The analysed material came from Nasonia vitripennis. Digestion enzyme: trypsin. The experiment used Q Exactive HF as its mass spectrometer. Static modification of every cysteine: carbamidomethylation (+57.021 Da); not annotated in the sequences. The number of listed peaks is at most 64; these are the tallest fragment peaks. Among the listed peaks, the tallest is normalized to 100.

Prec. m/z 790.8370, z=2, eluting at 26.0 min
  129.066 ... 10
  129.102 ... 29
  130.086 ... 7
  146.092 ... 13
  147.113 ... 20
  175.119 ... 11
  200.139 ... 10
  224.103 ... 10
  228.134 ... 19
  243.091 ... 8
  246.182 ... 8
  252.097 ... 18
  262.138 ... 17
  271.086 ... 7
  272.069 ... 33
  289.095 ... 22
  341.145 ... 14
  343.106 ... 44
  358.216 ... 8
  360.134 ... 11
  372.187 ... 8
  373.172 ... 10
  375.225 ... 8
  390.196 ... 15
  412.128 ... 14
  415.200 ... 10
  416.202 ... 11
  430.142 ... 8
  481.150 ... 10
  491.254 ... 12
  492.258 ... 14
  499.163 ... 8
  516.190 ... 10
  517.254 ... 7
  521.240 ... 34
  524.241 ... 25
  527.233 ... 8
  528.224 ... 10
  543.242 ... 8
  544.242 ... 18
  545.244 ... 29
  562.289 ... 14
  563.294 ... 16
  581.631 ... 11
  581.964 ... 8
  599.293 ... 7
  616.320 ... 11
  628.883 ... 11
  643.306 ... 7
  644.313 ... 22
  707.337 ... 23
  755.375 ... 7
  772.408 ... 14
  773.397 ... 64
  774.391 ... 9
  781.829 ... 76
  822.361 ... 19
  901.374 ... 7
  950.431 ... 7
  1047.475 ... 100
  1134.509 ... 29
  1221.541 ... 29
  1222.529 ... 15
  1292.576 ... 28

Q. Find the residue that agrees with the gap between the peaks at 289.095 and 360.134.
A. For a gap of 71.039, the match is alanine (A), with residue mass 71.037.

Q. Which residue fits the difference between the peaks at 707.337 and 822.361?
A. The spacing of 115.024 matches aspartate (D), whose residue mass is 115.027.

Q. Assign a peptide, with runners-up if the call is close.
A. QCASSPQDSVMQDK
Estimated confidence: very high

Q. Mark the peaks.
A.
  147.11 y1
  262.14 y2
  390.20 y3
  521.24 y4
  707.34 y6
  822.36 y7
  950.43 y8
  1047.48 y9
  524.24 y9++
  1134.51 y10
  1221.54 y11
  1292.58 y12
  289.10 b2
  360.13 b3
  129.10 y1-H2O
  130.09 y1-NH3
  372.19 y3-H2O
  373.17 y3-NH3
  271.09 b2-H2O
  272.07 b2-NH3
  343.11 b3-NH3
  430.14 b4-NH3
  516.19 b5-H2O
  781.83 precursor-H2O++
  341.15 internal PQD

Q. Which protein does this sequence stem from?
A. Talin-1 (A0A7M7H5R8), residues 900 to 913.

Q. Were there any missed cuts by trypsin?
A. It has none.

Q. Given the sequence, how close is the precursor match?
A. From the calculated m/z, 790.8376, an error of -0.8 ppm follows.